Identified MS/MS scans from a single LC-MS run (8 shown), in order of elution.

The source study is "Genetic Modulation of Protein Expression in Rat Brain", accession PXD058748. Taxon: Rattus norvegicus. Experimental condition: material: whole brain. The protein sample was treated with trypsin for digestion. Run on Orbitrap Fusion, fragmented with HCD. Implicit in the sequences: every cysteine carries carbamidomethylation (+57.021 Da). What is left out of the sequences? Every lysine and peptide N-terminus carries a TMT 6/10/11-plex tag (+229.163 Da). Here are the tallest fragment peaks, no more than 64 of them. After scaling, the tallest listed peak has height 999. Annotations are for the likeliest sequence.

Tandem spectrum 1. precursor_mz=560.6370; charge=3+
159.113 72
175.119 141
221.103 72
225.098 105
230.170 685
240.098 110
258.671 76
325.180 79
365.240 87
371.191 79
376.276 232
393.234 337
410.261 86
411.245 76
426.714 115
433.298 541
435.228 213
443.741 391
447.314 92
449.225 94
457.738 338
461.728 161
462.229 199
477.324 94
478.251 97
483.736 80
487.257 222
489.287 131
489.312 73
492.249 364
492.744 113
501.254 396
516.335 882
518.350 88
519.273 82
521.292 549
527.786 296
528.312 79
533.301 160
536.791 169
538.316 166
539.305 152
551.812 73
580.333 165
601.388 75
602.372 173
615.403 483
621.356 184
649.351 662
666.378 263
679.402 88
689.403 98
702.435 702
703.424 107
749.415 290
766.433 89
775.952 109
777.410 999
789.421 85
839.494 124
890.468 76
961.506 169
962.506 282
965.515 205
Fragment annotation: y(1) +K 376.276; y(2) +G 433.298; y(3) +M[Oxidation] 580.333; y(4) +V 679.402; y(5) +S 766.433; b(1) +Y 393.234; b(2) +Q 521.292; b(3) +Q 649.351; b(4) +Q 777.410; b(5)++ +H 457.738; b(6)++ +S 501.254; y(3)-CH4SO 516.335; y(4)-CH4SO 615.403; y(5)-CH4SO 702.435; y(6)-CH4SO 839.494; y(6)-NH3++ 443.741; b(5)-NH3++ 449.225; b(6)-H2O++ 492.249; b(6)-NH3++ 492.744; a(1) 365.240; a(3) 621.356; a(4) 749.415; precursor-CH4SO+++ 539.305; int(HS) 225.098; whole tag 230.170
Rank 1: YQQQHSVM[Oxidation]GK
Confidence: confident
PTMs: oxidation on M8 | Residues whose order the peaks leave open: none
Further peaks fit a co-eluting peptide: TGTLTQNR, 2+, precursor 560.32. Ions: y(1) 175.119; b(3) 489.287; b(4) 602.372; b(5) 703.424; y(7) 789.421

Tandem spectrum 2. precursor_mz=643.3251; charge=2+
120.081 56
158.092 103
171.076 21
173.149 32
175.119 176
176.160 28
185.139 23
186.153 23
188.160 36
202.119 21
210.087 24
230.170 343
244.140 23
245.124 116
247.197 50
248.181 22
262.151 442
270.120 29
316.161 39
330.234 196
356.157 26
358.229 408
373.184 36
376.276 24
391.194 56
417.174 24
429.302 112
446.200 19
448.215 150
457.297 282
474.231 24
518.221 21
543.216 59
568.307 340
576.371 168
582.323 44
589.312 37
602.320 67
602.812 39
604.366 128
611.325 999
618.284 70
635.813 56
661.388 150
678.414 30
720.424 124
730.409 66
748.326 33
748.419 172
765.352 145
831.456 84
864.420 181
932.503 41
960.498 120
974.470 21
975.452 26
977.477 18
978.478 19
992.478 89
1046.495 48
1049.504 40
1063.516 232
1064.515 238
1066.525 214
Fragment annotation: y(1) +R 175.119; y(2) +S 262.151; y(3) +E 391.194; b(1) +Q 358.229; b(2) +V 457.297; b(3) +F 604.366; b(4) +G 661.388; b(5) +S 748.419; y(1)-NH3 158.092; y(2)-H2O 244.140; y(2)-NH3 245.124; y(3)-H2O 373.184; y(4)-CH4SO 474.231; y(6)-CH4SO 618.284; y(7)-CH4SO 765.352; y(8)-CH4SO 864.420; b(5)-H2O 730.409; b(6)-CH4SO 831.456; b(7)-CH4SO 960.498; a(1) 330.234; a(2) 429.302; a(3) 576.371; a(5) 720.424; precursor-CH4SO++ 611.325; imm(F) 120.081; whole tag 230.170
Rank 1: QVFGSM[Oxidation]ESR
Confidence: confident
PTMs: oxidation on M6 | Residues whose order the peaks leave open: none

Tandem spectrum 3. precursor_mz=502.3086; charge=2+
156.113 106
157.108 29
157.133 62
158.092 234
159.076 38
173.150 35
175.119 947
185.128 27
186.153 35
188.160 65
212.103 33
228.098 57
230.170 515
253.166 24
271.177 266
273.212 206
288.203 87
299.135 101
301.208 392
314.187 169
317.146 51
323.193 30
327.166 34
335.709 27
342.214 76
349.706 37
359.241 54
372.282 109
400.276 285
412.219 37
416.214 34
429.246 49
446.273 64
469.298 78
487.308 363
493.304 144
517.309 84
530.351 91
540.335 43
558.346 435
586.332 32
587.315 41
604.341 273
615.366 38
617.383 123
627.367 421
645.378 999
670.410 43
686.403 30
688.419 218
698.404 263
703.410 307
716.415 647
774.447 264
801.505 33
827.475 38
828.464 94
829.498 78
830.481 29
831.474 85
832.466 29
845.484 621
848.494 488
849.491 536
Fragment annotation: y(1) +R 175.119; y(2) +L 288.203; y(3) +A 359.241; y(4) +S 446.273; y(5) +A 517.309; y(6) +S 604.341; y(7) +V 703.410; b(1) +A 301.208; b(2) +V 400.276; b(3) +S 487.308; b(4) +A 558.346; b(5) +S 645.378; b(6) +A 716.415; b(7) +L 829.498; y(1)-H2O 157.108; y(1)-NH3 158.092; y(2)-NH3 271.177; y(3)-NH3 342.214; y(4)-NH3 429.246; y(6)-H2O 586.332; y(6)-NH3 587.315; b(3)-H2O 469.298; b(4)-H2O 540.335; b(5)-H2O 627.367; b(6)-H2O 698.404; a(1) 273.212; a(2) 372.282; a(4) 530.351; a(5) 617.383; a(6) 688.419; a(7) 801.505; precursor-H2O++ 493.304; int(AL-CO) 157.133; int(SA) 159.076; int(AL) 185.128; int(SASA) 317.146; whole tag 230.170
Rank 1: AVSASALR
Confidence: confident
PTMs: only the fixed ones | Residues whose order the peaks leave open: none

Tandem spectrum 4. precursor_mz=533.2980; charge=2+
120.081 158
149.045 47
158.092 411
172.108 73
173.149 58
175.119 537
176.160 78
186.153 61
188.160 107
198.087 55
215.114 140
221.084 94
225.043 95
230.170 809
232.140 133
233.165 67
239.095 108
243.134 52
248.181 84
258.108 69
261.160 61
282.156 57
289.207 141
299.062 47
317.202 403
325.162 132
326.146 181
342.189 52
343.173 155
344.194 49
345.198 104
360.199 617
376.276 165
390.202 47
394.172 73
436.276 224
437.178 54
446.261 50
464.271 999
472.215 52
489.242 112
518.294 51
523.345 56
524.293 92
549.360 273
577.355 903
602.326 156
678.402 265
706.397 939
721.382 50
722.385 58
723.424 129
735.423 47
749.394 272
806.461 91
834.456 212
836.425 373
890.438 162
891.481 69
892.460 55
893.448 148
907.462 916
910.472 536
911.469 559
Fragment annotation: y(1) +R 175.119; y(2) +G 232.140; y(3) +Q 360.199; y(4) +E 489.242; y(5) +L 602.326; y(6) +F 749.394; b(1) +S 317.202; b(2) +F 464.271; b(3) +L 577.355; b(4) +E 706.397; b(5) +Q 834.456; b(6) +G 891.481; y(1)-NH3 158.092; y(2)-NH3 215.114; y(3)-H2O 342.189; y(3)-NH3 343.173; y(4)-NH3 472.215; b(2)-H2O 446.261; a(1) 289.207; a(2) 436.276; a(3) 549.360; a(4) 678.402; a(5) 806.461; precursor-H2O++ 524.293; int(FL-CO) 233.165; int(LE) 243.134; int(EQ) 258.108; int(FL) 261.160; int(FLE) 390.202; imm(F) 120.081; whole tag 230.170
Rank 1: SFLEQGR
Confidence: confident
PTMs: only the fixed ones | Residues whose order the peaks leave open: none

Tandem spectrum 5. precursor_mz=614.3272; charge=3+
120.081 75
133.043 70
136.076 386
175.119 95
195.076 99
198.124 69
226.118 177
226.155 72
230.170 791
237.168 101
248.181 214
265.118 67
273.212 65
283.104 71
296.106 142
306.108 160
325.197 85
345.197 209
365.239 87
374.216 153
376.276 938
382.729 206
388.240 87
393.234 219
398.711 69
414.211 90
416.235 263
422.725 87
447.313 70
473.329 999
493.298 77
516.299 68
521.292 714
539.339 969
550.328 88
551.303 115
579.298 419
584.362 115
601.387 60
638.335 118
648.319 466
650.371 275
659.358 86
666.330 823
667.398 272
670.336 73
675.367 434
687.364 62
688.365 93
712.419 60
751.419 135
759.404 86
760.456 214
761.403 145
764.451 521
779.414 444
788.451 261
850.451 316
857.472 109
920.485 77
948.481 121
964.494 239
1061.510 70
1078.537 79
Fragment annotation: y(1) +K 376.276; y(2) +P 473.329; y(2)++ 237.168; y(3) +Q 601.387; b(1) +Y 393.234; b(2) +Q 521.292; b(4) +PG 675.367; b(5) +L 788.451; b(6) +C 948.481; y(3)-NH3 584.362; y(4)-H2O 712.419; a(1) 365.239; a(2) 493.298; a(5) 760.456; a(6) 920.485; imm(C(cam)) 133.043; imm(Y) 136.076; whole tag 230.170
Rank 1: YQPGLCYEQPK
Confidence: confident
PTMs: only the fixed ones | Residues whose order the peaks leave open: P3-G4, Y7-E8

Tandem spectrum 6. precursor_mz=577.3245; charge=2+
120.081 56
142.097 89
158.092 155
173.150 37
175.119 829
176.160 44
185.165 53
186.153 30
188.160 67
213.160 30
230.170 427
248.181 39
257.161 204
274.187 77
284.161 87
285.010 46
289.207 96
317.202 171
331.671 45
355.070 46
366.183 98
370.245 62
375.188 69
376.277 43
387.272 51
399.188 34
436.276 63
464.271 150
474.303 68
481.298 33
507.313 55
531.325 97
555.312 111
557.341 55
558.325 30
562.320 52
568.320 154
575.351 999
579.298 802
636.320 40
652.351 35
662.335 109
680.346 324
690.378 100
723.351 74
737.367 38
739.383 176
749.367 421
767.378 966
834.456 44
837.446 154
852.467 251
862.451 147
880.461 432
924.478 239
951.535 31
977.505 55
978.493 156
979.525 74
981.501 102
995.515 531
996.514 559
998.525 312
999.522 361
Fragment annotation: y(1) +R 175.119; y(2) +V 274.187; y(3) +L 387.272; y(4) +S 474.303; y(5) +T 575.351; y(6) +D 690.378; y(7) +F 837.446; b(1) +S 317.202; b(2) +F 464.271; b(3) +D 579.298; b(4) +T 680.346; b(5) +S 767.378; b(6) +L 880.461; b(7) +V 979.525; y(1)-NH3 158.092; y(2)-NH3 257.161; y(3)-NH3 370.245; y(5)-H2O 557.341; y(5)-NH3 558.325; b(4)-H2O 662.335; b(5)-H2O 749.367; b(6)-H2O 862.451; a(1) 289.207; a(2) 436.276; a(4) 652.351; a(5) 739.383; a(6) 852.467; a(7) 951.535; precursor-H2O++ 568.320; int(LV-CO) 185.165; int(LV) 213.160; imm(F) 120.081; whole tag 230.170
Rank 1: SFDTSLVR
Confidence: confident
PTMs: only the fixed ones | Residues whose order the peaks leave open: none

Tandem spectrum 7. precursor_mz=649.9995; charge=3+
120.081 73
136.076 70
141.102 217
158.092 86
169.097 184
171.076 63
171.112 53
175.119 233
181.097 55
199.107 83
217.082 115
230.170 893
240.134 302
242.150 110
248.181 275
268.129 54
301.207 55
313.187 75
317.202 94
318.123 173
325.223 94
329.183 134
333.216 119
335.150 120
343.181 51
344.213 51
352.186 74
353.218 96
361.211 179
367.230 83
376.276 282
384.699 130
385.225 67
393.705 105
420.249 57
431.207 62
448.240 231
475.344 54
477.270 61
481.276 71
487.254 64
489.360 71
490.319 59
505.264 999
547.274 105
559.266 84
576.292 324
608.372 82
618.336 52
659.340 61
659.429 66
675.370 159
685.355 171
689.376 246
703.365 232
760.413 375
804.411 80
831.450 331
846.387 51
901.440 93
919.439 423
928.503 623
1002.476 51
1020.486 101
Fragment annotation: y(1) +R 175.119; y(2) +C 335.150; y(4) +QI 576.292; y(5) +I 689.376; y(6) +A 760.413; y(7) +A 831.450; y(8) +P 928.503; b(1) +M 361.211; b(2) +S 448.240; b(3) +G 505.264; b(5) +PT 703.365; b(6) +T 804.411; b(7) +D 919.439; b(8) +T 1020.486; y(1)-NH3 158.092; y(2)-NH3 318.123; y(3)-NH3 431.207; y(4)-NH3 559.266; b(3)-H2O 487.254; b(5)-H2O 685.355; b(8)-H2O 1002.476; a(1) 333.216; a(2) 420.249; a(3) 477.270; a(5) 675.370; int(PA-CO) 141.102; int(PA) 169.097; int(PT-CO) 171.112; int(PT-H2O) 181.097; int(PT) 199.107; int(TD) 217.082; int(PAA) 240.134; int(IQ) 242.150; int(AIQ) 313.187; int(PAAI) 353.218; int(PAAIQ) 481.276; whole tag 230.170
Rank 1: MSGPTTDTPAAIQICR
Confidence: confident
PTMs: only the fixed ones | Residues whose order the peaks leave open: P4-T5, Q13-I14

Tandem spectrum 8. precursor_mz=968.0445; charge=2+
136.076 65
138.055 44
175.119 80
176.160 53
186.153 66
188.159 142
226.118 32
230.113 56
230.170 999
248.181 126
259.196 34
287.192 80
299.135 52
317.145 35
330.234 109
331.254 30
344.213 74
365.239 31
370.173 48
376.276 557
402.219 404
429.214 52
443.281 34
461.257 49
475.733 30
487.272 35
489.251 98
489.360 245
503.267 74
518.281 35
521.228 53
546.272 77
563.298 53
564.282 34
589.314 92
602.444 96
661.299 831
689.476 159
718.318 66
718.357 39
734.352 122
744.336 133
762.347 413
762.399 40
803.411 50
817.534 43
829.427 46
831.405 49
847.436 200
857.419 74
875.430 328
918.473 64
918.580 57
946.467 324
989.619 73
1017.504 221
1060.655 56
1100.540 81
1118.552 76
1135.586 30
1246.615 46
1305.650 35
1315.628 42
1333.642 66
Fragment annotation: y(1) +K 376.276; y(2) +L 489.360; y(3) +L 602.444; y(4) +S 689.476; y(5) +Q 817.534; y(6) +T 918.580; y(7) +A 989.619; y(8) +A 1060.655; b(1) +G 287.192; b(2) +D 402.219; b(3) +S 489.251; b(4) +G 546.272; b(5) +D 661.299; b(6) +T 762.347; b(7) +L 875.430; b(8) +A 946.467; b(9) +A 1017.504; b(10) +T 1118.552; b(11) +Q 1246.615; b(12) +S 1333.642; b(6)-H2O 744.336; b(7)-H2O 857.419; b(10)-H2O 1100.540; b(12)-H2O 1315.628; a(1) 259.196; a(3) 461.257; a(4) 518.281; a(6) 734.352; a(7) 847.436; a(8) 918.473; a(12) 1305.650; int(TQ) 230.113; int(TQS-H2O) 299.135; int(TQS) 317.145; whole tag 230.170
Rank 1: GDSGDTLAATQSLLK
Confidence: confident
PTMs: only the fixed ones | Residues whose order the peaks leave open: none